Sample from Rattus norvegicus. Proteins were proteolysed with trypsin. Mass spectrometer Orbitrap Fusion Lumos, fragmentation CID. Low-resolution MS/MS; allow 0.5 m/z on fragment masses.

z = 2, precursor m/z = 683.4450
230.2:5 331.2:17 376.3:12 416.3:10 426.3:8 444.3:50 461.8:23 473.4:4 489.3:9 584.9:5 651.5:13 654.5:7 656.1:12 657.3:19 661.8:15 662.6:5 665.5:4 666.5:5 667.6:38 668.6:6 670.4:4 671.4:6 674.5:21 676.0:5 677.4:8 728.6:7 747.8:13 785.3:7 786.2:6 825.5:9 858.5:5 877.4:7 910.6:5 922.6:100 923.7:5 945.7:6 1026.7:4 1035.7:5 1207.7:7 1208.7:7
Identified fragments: 376.3 -> y1 | 657.3 -> y4 | 728.6 -> y5 | 825.5 -> y6 | 922.6 -> y7 | 461.8 -> y7++ | 1035.7 -> y8 | 331.2 -> b1 | 444.3 -> b2 | 426.3 -> b2-H2O | 416.3 -> a2 | 674.5 -> precursor-H2O++ | 923.7 -> y7 M+1
Peptide candidates: {"(tmt)-TIPPAPLAK(tmt)": "secure"}
Mass error: -3.1 ppm
Share of listed intensity explained: 57%
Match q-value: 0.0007
From protein: Hydroxymethylglutaryl-CoA synthase, mitochondrial (Hmgcs2, P22791)
Location: 38-46
Protein's organism: Rattus norvegicus
Neutral mass: 1364.875 Da
Termini: one end was not made by the enzyme
Order not shown by the fragments: P6-A8